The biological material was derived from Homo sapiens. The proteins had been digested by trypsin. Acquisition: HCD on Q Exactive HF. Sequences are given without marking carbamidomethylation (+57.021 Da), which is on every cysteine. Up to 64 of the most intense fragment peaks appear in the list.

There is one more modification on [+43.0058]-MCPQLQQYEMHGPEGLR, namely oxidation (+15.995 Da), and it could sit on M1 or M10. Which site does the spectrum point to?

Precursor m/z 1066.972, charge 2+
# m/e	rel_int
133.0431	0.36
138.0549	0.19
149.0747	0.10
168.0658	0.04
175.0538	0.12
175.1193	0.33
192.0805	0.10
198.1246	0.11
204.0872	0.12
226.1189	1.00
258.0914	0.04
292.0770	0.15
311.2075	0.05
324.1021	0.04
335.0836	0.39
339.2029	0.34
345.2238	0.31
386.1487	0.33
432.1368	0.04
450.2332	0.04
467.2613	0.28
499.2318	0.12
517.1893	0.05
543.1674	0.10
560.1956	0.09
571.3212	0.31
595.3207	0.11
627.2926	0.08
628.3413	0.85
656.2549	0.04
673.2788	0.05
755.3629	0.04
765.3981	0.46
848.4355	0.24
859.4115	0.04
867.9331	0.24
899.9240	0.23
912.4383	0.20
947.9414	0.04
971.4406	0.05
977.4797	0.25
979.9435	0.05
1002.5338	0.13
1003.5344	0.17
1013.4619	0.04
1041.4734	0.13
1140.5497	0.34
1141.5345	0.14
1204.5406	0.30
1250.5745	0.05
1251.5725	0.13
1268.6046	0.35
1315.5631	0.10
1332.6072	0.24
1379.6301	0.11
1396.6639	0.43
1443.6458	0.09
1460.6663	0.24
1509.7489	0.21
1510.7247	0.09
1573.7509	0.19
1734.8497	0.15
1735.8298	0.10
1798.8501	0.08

The site turns out to be M10: [+43.0058]-MCPQLQQYEM[+15.9949]HGPEGLR. Supporting ion data: b2 at 335.0836, y10 at 1204.5406 and y12 at 1460.6663. Fit: M10, not M1.

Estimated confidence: highly likely
What each peak is:
- 133.04: imm C(cam)
- 175.05: b1
- 175.12: y1
- 198.12: int(PQ-CO)
- 226.12: int(PQ)
- 258.09: int(CP)
- 335.08: b2
- 339.20: int(PQL)
- 345.22: y3
- 386.15: int(CPQ)
- 432.14: b3
- 467.26: int(PQLQ)
- 499.23: int(CPQL)
- 543.17: b4-NH3
- 560.20: b4
- 571.32: y5
- 595.32: int(PQLQQ)
- 628.34: y6
- 656.25: b5-NH3
- 673.28: b5
- 765.40: y7
- 848.44: y8-CH4SO
- 867.93: y15-CH4SO^2+
- 899.92: y15^2+
- 912.44: y8
- 947.94: y16-CH4SO^2+
- 971.44: y16-NH3^2+
- 977.48: y9-CH4SO
- 979.94: y16^2+
- 1041.47: y9
- 1140.55: y10-CH4SO
- 1204.54: y10
- 1268.60: y11-CH4SO
- 1315.56: y11-NH3
- 1332.61: y11
- 1396.66: y12-CH4SO
- 1443.65: y12-NH3
- 1460.67: y12
- 1509.75: y13-CH4SO
- 1573.75: y13
- 1734.85: y15-CH4SO
- 1798.85: y15